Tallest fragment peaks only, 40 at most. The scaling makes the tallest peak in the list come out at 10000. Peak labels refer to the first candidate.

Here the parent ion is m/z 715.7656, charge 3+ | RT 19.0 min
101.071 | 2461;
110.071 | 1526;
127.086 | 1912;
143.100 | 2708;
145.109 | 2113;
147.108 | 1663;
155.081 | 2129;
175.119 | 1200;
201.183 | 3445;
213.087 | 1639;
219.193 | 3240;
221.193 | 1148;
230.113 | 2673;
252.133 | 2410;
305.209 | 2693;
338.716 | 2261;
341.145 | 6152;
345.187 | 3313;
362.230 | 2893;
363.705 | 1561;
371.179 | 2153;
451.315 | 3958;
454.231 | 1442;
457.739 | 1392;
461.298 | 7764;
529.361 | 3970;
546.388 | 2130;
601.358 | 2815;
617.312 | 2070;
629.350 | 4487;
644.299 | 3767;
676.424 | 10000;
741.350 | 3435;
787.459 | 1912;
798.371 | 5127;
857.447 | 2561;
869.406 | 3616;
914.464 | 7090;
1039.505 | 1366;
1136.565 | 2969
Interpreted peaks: imm. Q 101.071 | y3^2 338.716 | y1 451.315 | b2-NH3 529.361 | b2 546.388 | y3 676.424 | y4-NH3 787.459
Possible peptides:
1. LK(+304.21)PDQITQIQPQK(+304.21) [0.30]
2. anything else [0.70]
Neutral mass: 2144.275 Da

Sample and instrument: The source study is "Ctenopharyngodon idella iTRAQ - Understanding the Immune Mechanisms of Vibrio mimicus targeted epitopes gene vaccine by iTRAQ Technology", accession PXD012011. organism=Ctenopharyngodon idella. Protein extraction, trypsin digestion, iTRAQ 8-plex labelling (119, 121), strong cation exchange fractionation into 12 fractions, C18 desalting, nano-LC-MS/MS. Peptides were generated by digestion with trypsin. Data acquired on Q Exactive.